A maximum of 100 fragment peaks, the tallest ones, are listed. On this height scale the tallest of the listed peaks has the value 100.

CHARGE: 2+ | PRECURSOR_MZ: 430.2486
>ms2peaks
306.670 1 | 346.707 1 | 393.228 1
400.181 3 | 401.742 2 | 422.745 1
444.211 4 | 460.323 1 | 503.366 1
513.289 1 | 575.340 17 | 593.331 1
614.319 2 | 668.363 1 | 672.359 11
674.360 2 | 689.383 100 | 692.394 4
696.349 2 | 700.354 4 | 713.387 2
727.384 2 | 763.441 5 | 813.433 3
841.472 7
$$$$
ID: GLNDK[hydroxyisobutyryl]VK
How sure: fairly high, 90%
Mods: hydroxyisobutyrylation on K5
Share of listed intensity explained: 81%
Precursor neutral mass: 858.483 Da
Annotation:
y4	575.340
y5	689.383
y6(2+)	401.742
b4	400.181
b5	614.319
b6	713.387
y5-NH3	672.359
y6-NH3(2+)	393.228
b6-NH3	696.349
NDK[hydroxyisobutyryl] internal	444.211

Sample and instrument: The sample under study is from Mus musculus. Conditions of this sample: material: kidney. enzyme=trypsin. Which instrument? timsTOF Pro. Fragments with a clear isotope pattern were recalculated as singly charged ions.